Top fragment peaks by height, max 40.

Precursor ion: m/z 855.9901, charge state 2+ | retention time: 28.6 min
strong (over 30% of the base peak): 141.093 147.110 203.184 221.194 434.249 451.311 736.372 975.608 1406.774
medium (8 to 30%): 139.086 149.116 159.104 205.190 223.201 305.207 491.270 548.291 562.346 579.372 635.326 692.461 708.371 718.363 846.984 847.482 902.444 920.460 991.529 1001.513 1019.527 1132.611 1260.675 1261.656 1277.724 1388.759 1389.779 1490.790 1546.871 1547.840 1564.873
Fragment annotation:
434.249 → b1
451.311 → y1
491.270 → b2
548.291 → b3
562.346 → y2-NH3
579.372 → y2
635.326 → b4
692.461 → y3
718.363 → b5-H2O
736.372 → b5
846.984 → precursor-H2O(2+)
847.482 → precursor-NH3(2+)
902.444 → b7-H2O
920.460 → b7
975.608 → y6
991.529 → a8
1001.513 → b8-H2O
1019.527 → b8
1132.611 → b9
1260.675 → b10
1277.724 → y10
Rank 1: [iTRAQ8plex]-EGGSTPSVLQK[iTRAQ8plex]
Confidence: 0.99
Modified residues: an iTRAQ 8-plex tag on the N-terminus and an iTRAQ 8-plex tag on K11; Formula: C60[13C]14H127N19[15N]2O24; Precursor mass error: -6.8 ppm; Cleavages seen: 9 of 10; Specificity: one end was not made by the enzyme

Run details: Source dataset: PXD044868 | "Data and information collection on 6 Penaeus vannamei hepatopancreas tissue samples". The sample was sourced from Penaeus vannamei. Conditions of this sample: material: hepatopancreas; treatment: white spot syndrome virus infection; time: 12 h post infection. The proteins were cleaved with trypsin. Tandem mass spectra were obtained on Q Exactive HF.